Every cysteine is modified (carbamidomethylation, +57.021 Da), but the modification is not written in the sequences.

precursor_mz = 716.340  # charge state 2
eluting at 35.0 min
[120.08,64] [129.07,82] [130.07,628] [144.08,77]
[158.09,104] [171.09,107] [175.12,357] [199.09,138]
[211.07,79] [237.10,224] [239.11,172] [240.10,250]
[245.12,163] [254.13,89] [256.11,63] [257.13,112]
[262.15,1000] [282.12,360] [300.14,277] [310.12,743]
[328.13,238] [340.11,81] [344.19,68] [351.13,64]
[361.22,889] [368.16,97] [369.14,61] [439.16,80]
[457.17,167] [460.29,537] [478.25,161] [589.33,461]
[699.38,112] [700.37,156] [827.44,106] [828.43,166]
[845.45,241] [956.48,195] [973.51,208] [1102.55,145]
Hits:
1. (+42.01)-TWEQQQEVVSR - high
Modifications: acetylation on the N-terminus | Molecular formula: C61H94N18O22 | Calculated monoisotopic mass: 1430.6790 Da | Intensity explained: 56% | Bonds covered: 8 of 10 | Measured neutral mass: 1430.665 Da | Residues the ladder does not order: T1-W2
Ions assigned:
m/z 158.09: y1-NH3
m/z 175.12: y1
m/z 245.12: y2-NH3
m/z 257.13: internal-QQ
m/z 262.15: y2
m/z 344.19: y3-NH3
m/z 361.22: y3
m/z 460.29: y4
m/z 478.25: y8-H2O 2+
m/z 589.33: y5
m/z 699.38: y6-H2O
m/z 700.37: y6-NH3
m/z 827.44: y7-H2O
m/z 828.43: y7-NH3
m/z 845.45: y7
m/z 956.48: y8-NH3
m/z 973.51: y8
m/z 1102.55: y9

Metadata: Taxonomy: Homo sapiens. Digestion: trypsin. Acquired with HCD fragmentation.